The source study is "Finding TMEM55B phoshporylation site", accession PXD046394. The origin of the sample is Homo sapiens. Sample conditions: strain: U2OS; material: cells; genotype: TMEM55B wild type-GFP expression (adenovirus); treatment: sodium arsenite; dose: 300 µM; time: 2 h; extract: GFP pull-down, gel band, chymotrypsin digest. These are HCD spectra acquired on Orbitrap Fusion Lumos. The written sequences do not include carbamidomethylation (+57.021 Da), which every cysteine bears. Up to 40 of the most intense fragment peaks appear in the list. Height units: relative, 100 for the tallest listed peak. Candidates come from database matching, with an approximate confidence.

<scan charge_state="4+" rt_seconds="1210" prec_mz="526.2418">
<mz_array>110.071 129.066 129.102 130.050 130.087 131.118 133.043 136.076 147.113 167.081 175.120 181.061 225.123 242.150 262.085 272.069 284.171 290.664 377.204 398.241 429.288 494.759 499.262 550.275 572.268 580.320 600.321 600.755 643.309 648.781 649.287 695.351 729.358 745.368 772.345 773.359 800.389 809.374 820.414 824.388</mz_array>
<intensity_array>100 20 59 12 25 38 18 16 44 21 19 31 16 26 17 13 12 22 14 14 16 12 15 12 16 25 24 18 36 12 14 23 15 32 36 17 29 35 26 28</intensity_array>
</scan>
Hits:
#1 KQEEGAEIQCEAETGGTHK, secure
Modifications: only the fixed ones | Elemental formula: C84H136N26O35S | Calculated mass: 2100.9382 Da | Explained intensity: 43% | Bonds covered: 8 of 18 | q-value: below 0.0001 | Taxon: Homo sapiens | Order taken from the database: K1-G5, I8-E11, E13-T14, G15-T17
Annotated peaks:
147.113: y1
284.171: y2
499.262: y5
729.358: y7
800.389: y8
572.268: b5
643.309: b6
772.345: b7
129.102: y1-H2O
130.087: y1-NH3
600.755: y11-NH3 2+
110.071: immonium H
133.043: immonium C(cam)